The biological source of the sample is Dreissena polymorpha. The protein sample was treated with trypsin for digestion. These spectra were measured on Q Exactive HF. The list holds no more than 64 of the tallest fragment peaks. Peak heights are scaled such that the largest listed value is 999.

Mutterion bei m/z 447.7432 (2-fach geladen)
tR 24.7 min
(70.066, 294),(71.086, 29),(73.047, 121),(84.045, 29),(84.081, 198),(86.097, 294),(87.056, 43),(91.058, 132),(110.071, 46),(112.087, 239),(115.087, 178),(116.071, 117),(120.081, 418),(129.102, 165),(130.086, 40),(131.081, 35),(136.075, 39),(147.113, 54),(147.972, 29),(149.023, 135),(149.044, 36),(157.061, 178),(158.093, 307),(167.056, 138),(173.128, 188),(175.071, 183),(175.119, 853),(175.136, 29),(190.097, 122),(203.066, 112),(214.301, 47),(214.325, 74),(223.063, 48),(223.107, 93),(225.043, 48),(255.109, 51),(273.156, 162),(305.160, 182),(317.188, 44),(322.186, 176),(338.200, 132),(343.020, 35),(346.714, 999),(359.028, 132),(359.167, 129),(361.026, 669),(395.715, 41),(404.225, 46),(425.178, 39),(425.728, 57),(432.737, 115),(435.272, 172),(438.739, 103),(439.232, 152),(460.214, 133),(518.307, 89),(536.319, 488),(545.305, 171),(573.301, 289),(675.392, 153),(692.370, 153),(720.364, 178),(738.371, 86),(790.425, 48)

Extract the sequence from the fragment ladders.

Given a precursor m/z of 447.7432 and a charge of 2+, the neutral mass equals 893.472 Da.

The y ions, taken from the C-terminus, build up from water plus a proton (19.018):
y1 175.119: +156.101 = R
y2 322.186: +147.067 = F
y3 435.272: +113.086 = L/I
y4 536.319: +101.047 = T
Spacing between the final y ion and MH+: 358.16 = a stretch that the mass alone does not identify

b ions, from the N-terminus, starting at a proton (1.007):
b2 203.066: +202.059 = a gap (could be A + M, or D + S, in either order)
b3 359.167: +156.101 = R
b4 460.214: +101.047 = T
b5 573.301: +113.087 = L/I
b6 720.364: +147.063 = F
Mass difference, last b ion to MH+ minus H2O: 156.10 = R

Putting the steps together: [202.059]RTLFR. This is not a full sequence. Read L as L or I.

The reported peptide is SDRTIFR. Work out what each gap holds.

202.059: SD, 202.059 by calculation
The peptide's calculated mass is 893.472 Da.

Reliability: 0.99
Fragment annotation: 346.714 -> y5^2+, 175.119 -> y1, 536.319 -> y4, 120.081 -> F immonium, 158.093 -> y1-NH3, 86.097 -> L/I immonium, 573.301 -> b5, 112.087 -> R-NH3 immonium, 175.071 -> a2, 305.160 -> y2-NH3, 720.364 -> b6, 322.186 -> y2, 435.272 -> y3, 545.305 -> a5, 692.370 -> a6, 675.392 -> y5-NH3, 439.232 -> precursor-NH3^2+, 460.214 -> b4, 338.200 -> y5-NH3^2+, 359.167 -> b3, 203.066 -> b2, 438.739 -> precursor-H2O^2+, 518.307 -> y4-H2O, 790.425 -> y6-NH3, 404.225 -> y6^2+, 395.715 -> y6-NH3^2+